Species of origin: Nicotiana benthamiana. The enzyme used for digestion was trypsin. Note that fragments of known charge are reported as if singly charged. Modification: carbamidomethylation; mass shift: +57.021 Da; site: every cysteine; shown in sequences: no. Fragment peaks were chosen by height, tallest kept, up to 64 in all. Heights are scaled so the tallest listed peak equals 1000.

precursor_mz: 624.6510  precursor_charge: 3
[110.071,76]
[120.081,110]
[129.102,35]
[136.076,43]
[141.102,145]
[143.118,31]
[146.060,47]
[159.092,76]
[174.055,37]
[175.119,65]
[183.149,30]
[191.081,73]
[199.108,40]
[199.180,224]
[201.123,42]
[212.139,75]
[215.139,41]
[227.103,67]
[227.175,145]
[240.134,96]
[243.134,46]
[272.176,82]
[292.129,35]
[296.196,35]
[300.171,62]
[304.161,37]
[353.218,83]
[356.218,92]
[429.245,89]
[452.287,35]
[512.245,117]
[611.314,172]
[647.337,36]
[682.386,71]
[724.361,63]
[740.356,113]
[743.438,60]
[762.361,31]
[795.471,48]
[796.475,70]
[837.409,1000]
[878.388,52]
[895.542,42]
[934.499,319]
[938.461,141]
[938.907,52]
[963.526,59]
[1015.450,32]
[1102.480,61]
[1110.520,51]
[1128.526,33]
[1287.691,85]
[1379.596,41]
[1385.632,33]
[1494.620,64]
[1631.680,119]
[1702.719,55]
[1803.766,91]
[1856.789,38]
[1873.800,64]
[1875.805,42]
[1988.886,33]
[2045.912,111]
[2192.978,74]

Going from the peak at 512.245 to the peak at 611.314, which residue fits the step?
Taking the difference yields 99.069, in agreement with valine (V), residue mass 99.068.

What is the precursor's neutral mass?
It is 1870.931 Da, since (m/z − 1.00728) × 3 gives that value.

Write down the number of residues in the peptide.
16 amino acid residues.

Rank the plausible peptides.
LLELSSTW[Trp->Kynurenin]TPEVSSYR
Assignment confidence: fairly confident

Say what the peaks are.
837.409 is y_7; 199.180 is a_2; 611.314 is y_5; 227.175 is b_2; 938.461 is y_8; 512.245 is y_4; 740.356 is y_6; 356.218 is b_3; 159.092 is W immonium; 227.103 is internal-PE; 175.119 is y_1; 1110.520 is y_9-H2O; 243.134 is internal-LE; 136.076 is Y immonium; 201.123 is internal-LS; 215.139 is internal-LE-CO; 199.108 is internal-TP; 292.129 is internal-TW[Trp->Kynurenin]; 1385.632 is y_12-H2O; 1128.526 is y_9

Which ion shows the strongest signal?
It is y_7 at m/z 837.409: the last 7 residues (PEVSSYR), charge 1+.